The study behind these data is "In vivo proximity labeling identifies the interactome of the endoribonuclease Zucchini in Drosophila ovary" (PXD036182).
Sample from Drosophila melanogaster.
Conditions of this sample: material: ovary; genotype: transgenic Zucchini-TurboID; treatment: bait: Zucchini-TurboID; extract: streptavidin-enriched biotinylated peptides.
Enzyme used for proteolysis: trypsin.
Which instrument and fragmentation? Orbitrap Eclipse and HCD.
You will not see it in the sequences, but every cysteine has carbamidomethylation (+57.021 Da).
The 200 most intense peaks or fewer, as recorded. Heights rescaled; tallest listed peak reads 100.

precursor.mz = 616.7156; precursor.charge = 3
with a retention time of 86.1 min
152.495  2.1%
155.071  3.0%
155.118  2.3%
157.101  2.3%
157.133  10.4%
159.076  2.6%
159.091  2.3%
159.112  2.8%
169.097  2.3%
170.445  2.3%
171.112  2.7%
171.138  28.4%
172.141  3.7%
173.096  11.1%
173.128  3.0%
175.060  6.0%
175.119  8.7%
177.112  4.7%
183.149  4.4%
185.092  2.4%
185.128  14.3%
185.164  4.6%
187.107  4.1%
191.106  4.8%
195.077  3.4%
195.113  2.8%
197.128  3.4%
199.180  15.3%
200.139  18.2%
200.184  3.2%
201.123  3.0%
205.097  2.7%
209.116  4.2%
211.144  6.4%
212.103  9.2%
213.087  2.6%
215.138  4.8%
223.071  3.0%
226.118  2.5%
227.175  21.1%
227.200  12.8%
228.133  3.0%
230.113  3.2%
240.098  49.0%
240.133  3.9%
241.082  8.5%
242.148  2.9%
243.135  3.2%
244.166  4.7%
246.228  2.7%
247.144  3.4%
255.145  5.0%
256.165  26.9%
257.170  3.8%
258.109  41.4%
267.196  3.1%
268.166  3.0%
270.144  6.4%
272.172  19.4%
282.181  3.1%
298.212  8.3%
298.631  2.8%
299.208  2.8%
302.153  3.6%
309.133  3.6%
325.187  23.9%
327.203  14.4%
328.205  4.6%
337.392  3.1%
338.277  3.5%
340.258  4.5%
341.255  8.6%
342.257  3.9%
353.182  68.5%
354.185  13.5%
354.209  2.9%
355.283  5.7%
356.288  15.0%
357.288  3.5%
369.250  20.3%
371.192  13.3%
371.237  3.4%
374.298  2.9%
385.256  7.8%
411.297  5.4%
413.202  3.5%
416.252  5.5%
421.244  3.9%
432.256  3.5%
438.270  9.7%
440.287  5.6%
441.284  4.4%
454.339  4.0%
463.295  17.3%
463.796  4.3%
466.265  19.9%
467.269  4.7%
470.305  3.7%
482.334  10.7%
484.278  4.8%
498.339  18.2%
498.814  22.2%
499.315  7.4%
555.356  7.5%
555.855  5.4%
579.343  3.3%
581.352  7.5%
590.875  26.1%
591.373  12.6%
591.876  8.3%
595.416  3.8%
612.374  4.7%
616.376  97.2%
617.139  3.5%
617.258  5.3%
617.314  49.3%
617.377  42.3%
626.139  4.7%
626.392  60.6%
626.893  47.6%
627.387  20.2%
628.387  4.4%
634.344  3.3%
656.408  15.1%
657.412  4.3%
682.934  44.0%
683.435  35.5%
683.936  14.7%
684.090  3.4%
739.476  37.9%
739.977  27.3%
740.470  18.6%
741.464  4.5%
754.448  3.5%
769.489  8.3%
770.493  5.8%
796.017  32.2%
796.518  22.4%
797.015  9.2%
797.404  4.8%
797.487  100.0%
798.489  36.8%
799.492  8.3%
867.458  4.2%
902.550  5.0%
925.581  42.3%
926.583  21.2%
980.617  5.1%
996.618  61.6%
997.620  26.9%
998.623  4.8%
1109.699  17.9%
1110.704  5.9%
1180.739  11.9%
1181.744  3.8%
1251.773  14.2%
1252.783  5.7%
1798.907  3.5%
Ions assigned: 157.133: int. IA-CO, 171.112: int. GL, 175.119: y1, 183.149: int. IP-CO, 185.128: int. IA, 199.180: int. LL-CO, 200.139: int. AK, 200.184: int. LL-CO M+1, 211.144: int. IP, 215.138: int. LE-CO, 227.175: int. LL, 230.113: a2, 240.098: b2-H2O, 241.082: b2-NH3, 242.148: int. QL, 243.135: int. LE, 255.145: y2-NH3, 256.165: int. IAA, 257.170: int. IAA M+1, 258.109: b2, 272.172: y2, 298.212: int. LIA, 299.208: int. KGL, 327.203: int. AAIA, 328.205: int. AAIA M+1, 340.258: int. LLI, 353.182: b3-H2O, 354.185: b3-H2O M+1, 369.250: int. LIAA, 371.192: b3, 385.256: y3, 411.297: int. LLIA, 463.295: y8^2, 463.796: y8^2 M+1, 466.265: b4-H2O, 467.269: b4-H2O M+1, 484.278: b4, 498.339: y4, 498.814: y9^2, 499.315: y9^2 M+1, 555.356: y10^2, 555.855: y10^2 M+1, 590.875: y11^2, 591.373: y11^2 M+1, 591.876: y11^2 M+2, 626.392: y12^2, 626.893: y12^2 M+1, 627.387: y5, 628.387: y5 M+1, 682.934: y13^2, 683.435: y13^2 M+1, 683.936: y13^2 M+2, 739.476: y14^2, 739.977: y14^2 M+1, 796.017: y15^2, 796.518: y15^2 M+1, 797.015: y15^2 M+2, 797.487: y7, 798.489: y7 M+1, 799.492: y7 M+2, 925.581: y8, 926.583: y8 M+1, 996.618: y9, 997.620: y9 M+1, 998.623: y9 M+2, 1109.699: y10, 1110.704: y10 M+1, 1180.739: y11, 1181.744: y11 M+1, 1251.773: y12, 1252.783: y12 M+1
First choice: EQLLIAAIAKGLEIIPR (0.99)
Chemical formula: C85H150N22O23
Precursor error: +0.3 ppm
Share of listed intensity explained: 68%
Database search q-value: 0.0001
Organism: Drosophila melanogaster
Measured neutral mass: 1847.125 Da
Order taken from the database: E1-Q2, G11-L12